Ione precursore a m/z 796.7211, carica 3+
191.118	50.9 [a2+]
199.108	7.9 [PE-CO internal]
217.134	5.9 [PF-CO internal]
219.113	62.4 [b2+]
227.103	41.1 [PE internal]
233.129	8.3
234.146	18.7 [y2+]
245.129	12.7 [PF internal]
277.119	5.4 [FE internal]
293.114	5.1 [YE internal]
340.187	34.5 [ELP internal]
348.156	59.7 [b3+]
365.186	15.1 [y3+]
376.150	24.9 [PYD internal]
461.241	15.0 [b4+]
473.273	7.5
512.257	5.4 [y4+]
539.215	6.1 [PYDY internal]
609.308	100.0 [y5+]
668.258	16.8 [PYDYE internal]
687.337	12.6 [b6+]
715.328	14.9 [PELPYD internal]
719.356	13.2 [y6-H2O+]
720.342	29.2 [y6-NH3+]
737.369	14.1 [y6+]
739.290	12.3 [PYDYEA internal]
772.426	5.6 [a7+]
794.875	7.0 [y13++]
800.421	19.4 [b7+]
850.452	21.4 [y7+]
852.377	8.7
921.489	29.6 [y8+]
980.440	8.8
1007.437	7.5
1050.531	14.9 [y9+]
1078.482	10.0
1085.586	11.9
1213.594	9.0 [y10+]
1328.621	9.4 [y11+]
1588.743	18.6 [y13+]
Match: AFELPELPYDYEALQPFMSK
ID confidence: 0.99
PTMs: none | Monoisotopic mass: 2387.1395 Da | Error: +0.8 ppm | Bonds covered: 15 of 19 | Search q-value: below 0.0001 | Precursor neutral mass: 2387.141 Da

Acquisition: Protease used: trypsin. Instrument = Q Exactive.